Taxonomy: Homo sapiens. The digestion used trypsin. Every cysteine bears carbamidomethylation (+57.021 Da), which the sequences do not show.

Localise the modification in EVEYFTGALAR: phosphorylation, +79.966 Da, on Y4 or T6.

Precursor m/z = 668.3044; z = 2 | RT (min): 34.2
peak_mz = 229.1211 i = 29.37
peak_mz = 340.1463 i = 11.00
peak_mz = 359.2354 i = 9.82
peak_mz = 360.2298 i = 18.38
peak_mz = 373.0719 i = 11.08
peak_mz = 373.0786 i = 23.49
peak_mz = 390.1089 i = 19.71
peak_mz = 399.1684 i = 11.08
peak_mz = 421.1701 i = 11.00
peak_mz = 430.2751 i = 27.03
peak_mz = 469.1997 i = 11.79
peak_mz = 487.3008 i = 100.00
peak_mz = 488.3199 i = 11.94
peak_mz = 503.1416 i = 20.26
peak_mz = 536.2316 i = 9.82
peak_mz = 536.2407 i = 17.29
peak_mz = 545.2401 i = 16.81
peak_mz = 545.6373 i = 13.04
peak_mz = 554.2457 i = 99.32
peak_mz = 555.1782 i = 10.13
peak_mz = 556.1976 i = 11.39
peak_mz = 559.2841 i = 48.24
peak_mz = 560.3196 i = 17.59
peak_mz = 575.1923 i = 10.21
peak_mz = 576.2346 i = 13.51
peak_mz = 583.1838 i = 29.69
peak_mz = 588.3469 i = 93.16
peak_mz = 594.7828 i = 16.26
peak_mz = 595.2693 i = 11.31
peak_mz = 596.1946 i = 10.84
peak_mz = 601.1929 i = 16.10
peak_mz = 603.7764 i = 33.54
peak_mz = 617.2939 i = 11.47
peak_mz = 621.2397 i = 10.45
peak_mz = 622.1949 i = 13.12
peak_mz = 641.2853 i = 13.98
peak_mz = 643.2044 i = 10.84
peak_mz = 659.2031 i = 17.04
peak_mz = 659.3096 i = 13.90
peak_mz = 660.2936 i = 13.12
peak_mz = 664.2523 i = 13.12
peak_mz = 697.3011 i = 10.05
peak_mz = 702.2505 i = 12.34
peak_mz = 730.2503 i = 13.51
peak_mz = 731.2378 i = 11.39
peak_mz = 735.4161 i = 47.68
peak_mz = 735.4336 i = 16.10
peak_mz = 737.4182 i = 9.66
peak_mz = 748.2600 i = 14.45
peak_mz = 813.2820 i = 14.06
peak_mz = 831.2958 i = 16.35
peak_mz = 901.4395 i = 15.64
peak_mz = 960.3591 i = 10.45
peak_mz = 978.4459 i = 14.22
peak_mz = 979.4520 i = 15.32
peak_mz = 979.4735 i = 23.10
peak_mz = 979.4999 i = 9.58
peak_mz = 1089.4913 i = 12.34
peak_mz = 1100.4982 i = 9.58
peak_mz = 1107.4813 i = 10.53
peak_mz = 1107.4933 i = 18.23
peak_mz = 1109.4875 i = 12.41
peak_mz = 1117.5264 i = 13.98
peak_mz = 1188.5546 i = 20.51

Ion(s) y6 at 588.3469, b4 at 601.1929 and y7 at 735.4161: match for Y4, no match for T6. The modification sits at Y4, so the peptide is EVEY[+79.9663]FTGALAR.

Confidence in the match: secure
Assigned peaks: y3 = 359.2354, y4 = 430.2751, y5 = 487.3008, y6 = 588.3469, y7 = 735.4161, y8 = 978.4459, y9 = 1107.4813, y9++ = 554.2457, y10++ = 603.7764, b2 = 229.1211, b4 = 601.1929, b5 = 748.2600, y9-H2O = 1089.4913, y9-H2O++ = 545.2401, y10-H2O = 1188.5546, y10-H2O++ = 594.7828, y10-NH3++ = 595.2693, b3-H2O = 340.1463, b4-H2O = 583.1838, b5-H2O = 730.2503, b6-H2O = 831.2958, parent-H2O++ = 659.3096, internal EY[+79.9663] = 373.0786, y8 13C = 979.4520